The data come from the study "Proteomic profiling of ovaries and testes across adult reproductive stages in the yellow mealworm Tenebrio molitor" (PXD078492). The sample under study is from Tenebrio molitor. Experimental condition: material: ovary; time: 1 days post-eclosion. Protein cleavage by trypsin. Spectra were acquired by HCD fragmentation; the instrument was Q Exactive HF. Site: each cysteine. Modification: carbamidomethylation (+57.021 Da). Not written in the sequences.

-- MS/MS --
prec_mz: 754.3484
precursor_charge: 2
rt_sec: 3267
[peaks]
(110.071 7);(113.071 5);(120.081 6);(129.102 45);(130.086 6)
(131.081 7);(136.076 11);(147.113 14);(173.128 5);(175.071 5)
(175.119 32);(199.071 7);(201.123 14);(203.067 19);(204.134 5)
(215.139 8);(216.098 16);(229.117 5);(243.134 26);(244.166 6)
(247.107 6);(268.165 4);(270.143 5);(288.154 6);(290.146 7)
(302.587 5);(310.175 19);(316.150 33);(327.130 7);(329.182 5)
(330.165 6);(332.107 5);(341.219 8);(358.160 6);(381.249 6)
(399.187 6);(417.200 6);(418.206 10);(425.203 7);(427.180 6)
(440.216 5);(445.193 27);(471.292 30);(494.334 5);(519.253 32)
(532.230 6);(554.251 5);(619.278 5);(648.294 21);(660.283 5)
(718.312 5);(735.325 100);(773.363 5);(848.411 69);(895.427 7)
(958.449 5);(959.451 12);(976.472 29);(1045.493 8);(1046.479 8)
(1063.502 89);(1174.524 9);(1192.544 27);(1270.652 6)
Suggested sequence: SDLESQLSETQDR (very high)
Modifications: none
Elemental formula: C59H98N18O28
Monoisotopic mass: 1506.6798 Da
Mass error: +1.6 ppm
Share of listed intensity explained: 71%
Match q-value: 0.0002
From protein: Myosin heavy chain, muscle (GEV33_005107, A0A8J6HQ90)
Residues: 1315-1327
Fragment annotation: {"173.128": "int. LS-CO", "175.071": "a2", "175.119": "y1", "201.123": "int. LS", "203.067": "b2", "215.139": "int. LE-CO", "216.098": "int. SQ", "229.117": "int. DL", "243.134": "int. LE", "288.154": "a3", "290.146": "y2", "316.150": "b3", "329.182": "int. SQL", "330.165": "int. LES", "358.160": "int. DLE", "417.200": "a4", "418.206": "y3", "427.180": "b4-H2O", "445.193": "b4", "519.253": "y4", "532.230": "b5", "648.294": "y5", "660.283": "b6", "735.325": "y6", "773.363": "b7", "848.411": "y7", "959.451": "y8-NH3", "976.472": "y8", "1045.493": "y9-H2O", "1046.479": "y9-NH3", "1063.502": "y9", "1174.524": "y10-H2O", "1192.544": "y10"}